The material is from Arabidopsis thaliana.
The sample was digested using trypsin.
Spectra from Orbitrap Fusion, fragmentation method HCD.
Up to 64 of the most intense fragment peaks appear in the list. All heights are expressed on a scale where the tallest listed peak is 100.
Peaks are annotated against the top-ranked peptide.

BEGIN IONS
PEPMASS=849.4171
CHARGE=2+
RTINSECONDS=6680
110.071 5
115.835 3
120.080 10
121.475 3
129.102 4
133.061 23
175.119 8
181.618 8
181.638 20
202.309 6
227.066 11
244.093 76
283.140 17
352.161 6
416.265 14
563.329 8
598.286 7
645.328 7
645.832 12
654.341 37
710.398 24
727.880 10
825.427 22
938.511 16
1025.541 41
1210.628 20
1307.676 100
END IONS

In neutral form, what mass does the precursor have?
It is 1696.820 Da, since (m/z − 1.00728) × 2 gives that value.

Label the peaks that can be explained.
m/z 175.119: y1
m/z 416.265: y4
m/z 563.329: y5
m/z 710.398: y6
m/z 825.427: y7
m/z 938.511: y8
m/z 1025.541: y9
m/z 1210.628: y11
m/z 1307.676: y12
m/z 654.341: y12++
m/z 727.880: y13++
m/z 244.093: b2
m/z 645.832: y12-NH3++
m/z 227.066: b2-NH3
m/z 283.140: PGQ internal
m/z 598.286: PGQSID internal
m/z 120.080: immonium F

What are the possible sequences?
DQFPGQSIDFFGALR (prob. 0.99)

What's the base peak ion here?
m/z 1307.676 is assigned as y12, that is, the last 12 residues (PGQSIDFFGALR), charge 1+.

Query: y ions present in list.
y1, y4, y5, y6, y7, y8, y9, y11, y12 and y13.